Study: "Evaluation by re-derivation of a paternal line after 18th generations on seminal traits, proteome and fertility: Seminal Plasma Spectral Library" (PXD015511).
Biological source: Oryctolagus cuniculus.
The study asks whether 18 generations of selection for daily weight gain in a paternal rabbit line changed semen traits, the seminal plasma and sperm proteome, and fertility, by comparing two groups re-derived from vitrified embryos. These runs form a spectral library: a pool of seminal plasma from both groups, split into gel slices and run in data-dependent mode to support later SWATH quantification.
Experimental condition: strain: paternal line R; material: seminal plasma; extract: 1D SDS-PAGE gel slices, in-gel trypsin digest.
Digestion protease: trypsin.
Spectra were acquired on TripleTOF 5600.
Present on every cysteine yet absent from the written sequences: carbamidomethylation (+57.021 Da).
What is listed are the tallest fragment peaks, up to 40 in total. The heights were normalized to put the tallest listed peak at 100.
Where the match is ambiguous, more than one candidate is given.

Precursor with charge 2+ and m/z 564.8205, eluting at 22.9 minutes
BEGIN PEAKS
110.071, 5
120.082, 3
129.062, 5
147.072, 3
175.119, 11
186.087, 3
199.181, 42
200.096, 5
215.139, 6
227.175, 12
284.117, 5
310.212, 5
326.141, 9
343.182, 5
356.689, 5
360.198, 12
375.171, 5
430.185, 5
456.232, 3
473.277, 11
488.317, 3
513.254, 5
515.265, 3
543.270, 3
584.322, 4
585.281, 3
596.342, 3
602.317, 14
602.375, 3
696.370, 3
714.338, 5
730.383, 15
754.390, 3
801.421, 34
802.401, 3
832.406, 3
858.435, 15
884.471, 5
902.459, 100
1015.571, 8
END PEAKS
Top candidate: IITAQEIGQR [0.99]
Calculated mass: 1127.6299 Da; Precursor error: -3.0 ppm; Share of listed intensity explained: 71%; Bond coverage: 7 of 9; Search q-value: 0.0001; Organism: Oryctolagus cuniculus; Neutral mass: 1127.626 Da; Order taken from the database: G8-Q9
Assigned peaks:
  175.119 y1
  360.198 y3
  473.277 y4
  602.317 y5
  730.383 y6
  801.421 y7
  902.459 y8
  227.175 b2
  584.322 y5-H2O
  356.689 y6-H2O(2+)
  884.471 y8-H2O
  310.212 b3-H2O
  199.181 a2
  186.087 internal-GQ
  215.139 internal-IT